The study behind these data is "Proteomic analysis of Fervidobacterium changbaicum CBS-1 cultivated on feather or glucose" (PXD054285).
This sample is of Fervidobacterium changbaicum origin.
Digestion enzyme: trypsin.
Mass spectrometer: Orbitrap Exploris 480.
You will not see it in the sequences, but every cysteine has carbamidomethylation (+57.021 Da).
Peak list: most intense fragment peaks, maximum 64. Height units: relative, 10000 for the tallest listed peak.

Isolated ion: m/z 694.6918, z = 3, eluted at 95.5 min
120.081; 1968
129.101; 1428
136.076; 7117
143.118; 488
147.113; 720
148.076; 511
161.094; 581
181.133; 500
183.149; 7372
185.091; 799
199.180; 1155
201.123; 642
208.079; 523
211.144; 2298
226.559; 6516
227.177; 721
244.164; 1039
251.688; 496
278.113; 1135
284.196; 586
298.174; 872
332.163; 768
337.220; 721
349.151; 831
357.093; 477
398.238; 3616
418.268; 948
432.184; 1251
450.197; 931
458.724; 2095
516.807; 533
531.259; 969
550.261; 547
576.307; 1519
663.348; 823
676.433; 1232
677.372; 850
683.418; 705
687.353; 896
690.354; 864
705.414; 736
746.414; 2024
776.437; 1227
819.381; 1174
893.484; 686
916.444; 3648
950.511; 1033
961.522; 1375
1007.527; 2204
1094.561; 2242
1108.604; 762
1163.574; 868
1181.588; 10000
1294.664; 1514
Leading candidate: IIIM[+15.9949]AFALYNPEEYPGPK (confidence 0.99)
PTMs: oxidation on M4
Molecular formula: C99H148N20O27S
Precursor error: -0.4 ppm
Share of listed intensity explained: 32%
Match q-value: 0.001
Protein: Aspartate 1-decarboxylase (panD, A0ABX5QRT4)
Protein positions: 85-102
Species: Fervidobacterium changbaicum
Observed mass: 2081.054 Da
Residues whose order the peaks leave open: I3-F6, L8-N10, E13-Y14, P15-G16
Ion assignments:
- 120.081: imm. F
- 129.101: y1-18
- 136.076: imm. Y
- 147.113: y1
- 199.180: a2
- 227.177: b2
- 244.164: y2
- 332.163: int IM[+15.9949]A
- 398.238: y4
- 458.724: y8^2+
- 690.354: y6
- 705.414: b6
- 776.437: b7
- 819.381: y7
- 916.444: y8